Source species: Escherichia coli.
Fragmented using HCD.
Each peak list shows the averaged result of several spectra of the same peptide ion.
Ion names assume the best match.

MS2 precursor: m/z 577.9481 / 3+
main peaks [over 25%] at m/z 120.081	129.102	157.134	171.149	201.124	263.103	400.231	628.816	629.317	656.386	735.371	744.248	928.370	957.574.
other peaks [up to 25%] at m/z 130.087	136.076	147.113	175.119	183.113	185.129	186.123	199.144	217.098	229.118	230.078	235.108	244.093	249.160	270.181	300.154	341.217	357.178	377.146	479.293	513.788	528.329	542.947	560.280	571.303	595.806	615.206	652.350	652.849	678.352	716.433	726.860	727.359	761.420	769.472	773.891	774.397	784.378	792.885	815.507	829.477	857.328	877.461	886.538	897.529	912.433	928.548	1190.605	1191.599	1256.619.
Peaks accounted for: 120.08 [imm F], 400.23 [y3], 629.32 [y10²⁺+i], 628.82 [y10²⁺], 656.39 [y5], 735.37 [y12²⁺], 263.10 [b2], 235.11 [a2], 528.33 [y4], 571.30 [y9²⁺], 175.12 [y1], 678.35 [y11²⁺], 769.47 [y6], 792.89 [y13²⁺], 377.15 [b3], 1256.62 [y10], 513.79 [y8²⁺], 897.53 [y7], 784.38 [y13-NH3²⁺], 727.36 [y12-NH3²⁺+i], 726.86 [y12-NH3²⁺]
Peptide: FDNVDDEQIQKPQR
Conf.: 99%
Runners-up: none
Formula: C73H114N22O27 | Calculated monoisotopic mass: 1730.8224 Da | Intensity explained: 41% | Protein match: Magnesium-transporting ATPase, P-type 1 (mgtA, P0ABB8) | Protein's organism: Escherichia coli | Order taken from the database: P12-Q13